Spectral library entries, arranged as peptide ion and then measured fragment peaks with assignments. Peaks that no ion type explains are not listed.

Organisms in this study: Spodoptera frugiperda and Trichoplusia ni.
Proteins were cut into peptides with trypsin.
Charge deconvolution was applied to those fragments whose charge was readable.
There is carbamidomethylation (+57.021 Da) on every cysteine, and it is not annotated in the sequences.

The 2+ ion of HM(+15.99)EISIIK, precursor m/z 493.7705
129.102/0.656 y1-H2O
130.086/0.567 y1-NH3
147.113/1.000 y1
221.104/0.173 b2-CH4SO
260.196/0.560 y2
285.101/0.167 b2
414.145/0.150 b3
596.249/0.419 b5-H2O
614.260/0.759 b5
663.347/0.421 b6-CH4SO
709.334/0.539 b6-H2O
727.346/0.555 b6
785.477/0.188 y7-CH4SO
849.483/0.216 y7
Certainty: almost certain, 99%

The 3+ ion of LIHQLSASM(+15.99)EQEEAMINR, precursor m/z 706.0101
175.119/0.158 y1
199.182/0.072 a2
201.124/0.046 int. LS
235.075/0.067 int. SM(+15.99)
259.095/0.054 int. EE
266.125/0.109 int. HQ
272.136/0.066 y2-NH3
289.162/0.227 y2
330.133/0.058 int. EEA
364.235/0.163 b3
402.249/0.107 y3
492.296/0.234 b4
533.289/0.273 y4
604.324/0.552 y5
692.407/0.064 b6
733.369/0.630 y6
745.438/0.103 b7-H2O
832.473/0.251 b8-H2O
844.406/0.081 y7-H2O
850.487/0.064 b8
862.408/1.000 y7
973.455/0.075 y8-NH3
990.474/0.101 y8
1119.514/0.075 y9
Certainty: almost certain, 99%